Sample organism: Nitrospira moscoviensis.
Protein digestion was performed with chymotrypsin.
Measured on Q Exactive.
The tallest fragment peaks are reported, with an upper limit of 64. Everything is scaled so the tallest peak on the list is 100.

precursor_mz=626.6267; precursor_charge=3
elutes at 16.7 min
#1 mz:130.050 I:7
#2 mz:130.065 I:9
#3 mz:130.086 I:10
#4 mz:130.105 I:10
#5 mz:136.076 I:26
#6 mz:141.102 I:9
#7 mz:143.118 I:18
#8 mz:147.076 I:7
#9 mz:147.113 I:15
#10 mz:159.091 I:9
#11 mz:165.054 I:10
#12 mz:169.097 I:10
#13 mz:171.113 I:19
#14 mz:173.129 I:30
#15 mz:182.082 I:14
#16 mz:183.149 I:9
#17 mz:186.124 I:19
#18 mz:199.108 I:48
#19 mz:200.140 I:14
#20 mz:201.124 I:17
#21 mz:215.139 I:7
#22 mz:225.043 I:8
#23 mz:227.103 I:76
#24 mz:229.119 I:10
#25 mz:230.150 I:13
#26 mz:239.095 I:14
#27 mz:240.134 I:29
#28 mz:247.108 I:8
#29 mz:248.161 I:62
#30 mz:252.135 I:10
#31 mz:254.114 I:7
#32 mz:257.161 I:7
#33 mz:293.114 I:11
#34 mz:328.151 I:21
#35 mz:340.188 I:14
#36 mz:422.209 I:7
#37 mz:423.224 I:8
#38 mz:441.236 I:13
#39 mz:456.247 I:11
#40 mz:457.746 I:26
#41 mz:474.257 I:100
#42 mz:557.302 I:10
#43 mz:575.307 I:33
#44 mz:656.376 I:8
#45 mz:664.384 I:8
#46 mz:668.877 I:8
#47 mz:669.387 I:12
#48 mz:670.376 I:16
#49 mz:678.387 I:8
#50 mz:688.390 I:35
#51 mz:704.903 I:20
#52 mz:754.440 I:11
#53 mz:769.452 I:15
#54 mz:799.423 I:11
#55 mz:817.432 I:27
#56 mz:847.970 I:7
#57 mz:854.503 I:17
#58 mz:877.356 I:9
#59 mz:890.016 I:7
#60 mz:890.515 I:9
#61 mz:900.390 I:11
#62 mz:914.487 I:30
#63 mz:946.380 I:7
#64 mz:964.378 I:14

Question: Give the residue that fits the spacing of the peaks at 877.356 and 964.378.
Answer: The spacing comes out at 87.022. That corresponds to serine (S), residue mass 87.032.

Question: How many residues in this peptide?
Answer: Number of residues: 16.

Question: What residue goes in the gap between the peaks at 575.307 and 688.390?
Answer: The spacing comes out at 113.083. That corresponds to leucine or isoleucine (L/I), residue mass 113.084.

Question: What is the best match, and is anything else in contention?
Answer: KQWM[Oxidation]DDGSPELTPETK (0.99)

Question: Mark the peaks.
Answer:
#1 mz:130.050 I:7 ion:?
#2 mz:130.065 I:9 ion:?
#3 mz:130.086 I:10 ion:y1-17
#4 mz:130.105 I:10 ion:?
#5 mz:136.076 I:26 ion:?
#6 mz:141.102 I:9 ion:?
#7 mz:143.118 I:18 ion:?
#8 mz:147.076 I:7 ion:?
#9 mz:147.113 I:15 ion:y1
#10 mz:159.091 I:9 ion:immonium W
#11 mz:165.054 I:10 ion:?
#12 mz:169.097 I:10 ion:?
#13 mz:171.113 I:19 ion:internal TP-28
#14 mz:173.129 I:30 ion:?
#15 mz:182.082 I:14 ion:?
#16 mz:183.149 I:9 ion:?
#17 mz:186.124 I:19 ion:?
#18 mz:199.108 I:48 ion:internal TP
#19 mz:200.140 I:14 ion:?
#20 mz:201.124 I:17 ion:?
#21 mz:215.139 I:7 ion:internal LT
#22 mz:225.043 I:8 ion:?
#23 mz:227.103 I:76 ion:internal PE
#24 mz:229.119 I:10 ion:y4-17^2+
#25 mz:230.150 I:13 ion:y2-18
#26 mz:239.095 I:14 ion:?
#27 mz:240.134 I:29 ion:b2-17
#28 mz:247.108 I:8 ion:?
#29 mz:248.161 I:62 ion:y2
#30 mz:252.135 I:10 ion:?
#31 mz:254.114 I:7 ion:?
#32 mz:257.161 I:7 ion:b2
#33 mz:293.114 I:11 ion:?
#34 mz:328.151 I:21 ion:internal TPE
#35 mz:340.188 I:14 ion:internal PEL
#36 mz:422.209 I:7 ion:?
#37 mz:423.224 I:8 ion:?
#38 mz:441.236 I:13 ion:internal PELT
#39 mz:456.247 I:11 ion:y4-18
#40 mz:457.746 I:26 ion:y8^2+
#41 mz:474.257 I:100 ion:y4
#42 mz:557.302 I:10 ion:?
#43 mz:575.307 I:33 ion:y5
#44 mz:656.376 I:8 ion:?
#45 mz:664.384 I:8 ion:?
#46 mz:668.877 I:8 ion:?
#47 mz:669.387 I:12 ion:?
#48 mz:670.376 I:16 ion:y6-18
#49 mz:678.387 I:8 ion:?
#50 mz:688.390 I:35 ion:y6
#51 mz:704.903 I:20 ion:?
#52 mz:754.440 I:11 ion:?
#53 mz:769.452 I:15 ion:?
#54 mz:799.423 I:11 ion:y7-18
#55 mz:817.432 I:27 ion:y7
#56 mz:847.970 I:7 ion:?
#57 mz:854.503 I:17 ion:?
#58 mz:877.356 I:9 ion:b7
#59 mz:890.016 I:7 ion:?
#60 mz:890.515 I:9 ion:?
#61 mz:900.390 I:11 ion:b8-64
#62 mz:914.487 I:30 ion:y8
#63 mz:946.380 I:7 ion:b8-18
#64 mz:964.378 I:14 ion:b8

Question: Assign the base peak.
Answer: m/z 474.257 = y4; the last 4 residues (PETK), charge 1+.